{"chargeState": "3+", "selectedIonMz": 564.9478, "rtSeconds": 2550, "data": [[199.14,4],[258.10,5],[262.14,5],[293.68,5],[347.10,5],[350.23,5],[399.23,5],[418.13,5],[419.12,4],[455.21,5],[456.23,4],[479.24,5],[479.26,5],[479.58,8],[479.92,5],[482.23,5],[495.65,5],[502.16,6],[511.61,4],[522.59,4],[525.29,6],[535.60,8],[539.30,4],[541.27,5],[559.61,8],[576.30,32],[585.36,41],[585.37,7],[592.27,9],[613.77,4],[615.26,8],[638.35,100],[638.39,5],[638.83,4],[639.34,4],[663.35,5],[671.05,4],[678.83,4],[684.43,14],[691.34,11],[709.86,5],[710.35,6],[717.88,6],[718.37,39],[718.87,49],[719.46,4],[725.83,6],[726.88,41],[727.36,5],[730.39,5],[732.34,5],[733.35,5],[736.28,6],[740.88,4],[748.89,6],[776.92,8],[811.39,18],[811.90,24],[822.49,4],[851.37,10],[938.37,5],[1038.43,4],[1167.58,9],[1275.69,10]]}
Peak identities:
262.14,y2 +DK
585.36,y5 +PII
684.43,y6 +V
525.29,y9++ +DLH
1275.69,y11 +PE
638.35,y11++
718.37,y12++ +C(cam)
811.39,y14++ +GE
541.27,y14+++
709.86,y12-NH3++
347.10,int. GEC(cam)
455.21,int. PEDL
592.27,int. PEDLH
691.34,int. PEDLHV
718.87,y12++ iso1
811.90,y14++ iso1
Leading candidate: AGEC(cam)PEDLHVPIIDK
Confidence in the match: very strong, 99%
Modifications: carbamidomethylation on C4
Calculated monoisotopic mass: 1691.8189 Da
Precursor mass error: +1.6 ppm
Intensity explained: 52%
Bond coverage: 7 of 14
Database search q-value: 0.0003
Protein: Isoleucine--tRNA ligase (NEF87_004628, A0ABY6HXU0)
Residues: 499-513
Neutral mass: 1691.822 Da

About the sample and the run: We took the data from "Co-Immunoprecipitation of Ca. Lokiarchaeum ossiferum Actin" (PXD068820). The biological material was derived from Candidatus Lokiarchaeum ossiferum. Experimental condition: material: formaldehyde-crosslinked cell lysate; treatment: anti-Lokiactin antibody pull-down; extract: immunoprecipitation, on-bead digest. Digestion was done with trypsin. Note that the instrument was timsTOF HT.